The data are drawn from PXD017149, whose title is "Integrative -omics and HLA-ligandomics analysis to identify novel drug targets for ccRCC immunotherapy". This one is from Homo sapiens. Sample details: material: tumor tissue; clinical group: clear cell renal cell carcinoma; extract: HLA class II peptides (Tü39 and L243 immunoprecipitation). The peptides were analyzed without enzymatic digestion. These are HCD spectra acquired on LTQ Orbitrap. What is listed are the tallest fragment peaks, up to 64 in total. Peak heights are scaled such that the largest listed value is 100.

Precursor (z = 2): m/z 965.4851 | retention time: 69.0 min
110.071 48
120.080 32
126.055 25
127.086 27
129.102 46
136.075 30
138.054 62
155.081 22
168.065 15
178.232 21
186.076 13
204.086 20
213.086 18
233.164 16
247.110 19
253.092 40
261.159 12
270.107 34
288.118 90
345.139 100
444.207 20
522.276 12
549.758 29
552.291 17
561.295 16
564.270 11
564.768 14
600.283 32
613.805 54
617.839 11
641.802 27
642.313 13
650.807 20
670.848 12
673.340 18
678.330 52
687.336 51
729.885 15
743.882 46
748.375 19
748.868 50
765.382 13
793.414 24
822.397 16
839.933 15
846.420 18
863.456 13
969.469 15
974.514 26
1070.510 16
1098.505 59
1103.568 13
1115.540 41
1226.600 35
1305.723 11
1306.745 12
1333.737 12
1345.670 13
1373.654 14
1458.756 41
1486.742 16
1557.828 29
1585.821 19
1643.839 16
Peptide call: HDIRWNFEKFLVGPDG (secure, 99%)
PTMs: none
Calculated mass: 1928.9533 Da
Error: +1.2 ppm
Bonds covered: 10 of 15
Order not shown by the fragments: H1-D2, I3-R4, W5-N6, P14-G16
Assigned peaks: imm(H) = 110.071, imm(F) = 120.080, internal-GP-CO = 127.086, internal-GP = 155.081, internal-PD = 213.086, internal-FL-CO = 233.164, b2 = 253.092, internal-FL = 261.159, y3-H2O = 270.107, y3 = 288.118, y4 = 345.139, y5 = 444.207, b4 = 522.276, b8++ = 549.758, b9++ = 613.805, b10-H2O++ = 678.330, b10++ = 687.336, b11++ = 743.882, b12++ = 793.414, b6 = 822.397, b7 = 969.469, a8 = 1070.510, b8 = 1098.505, b9 = 1226.600, a11 = 1458.756, b11 = 1486.742, a12 = 1557.828, b12 = 1585.821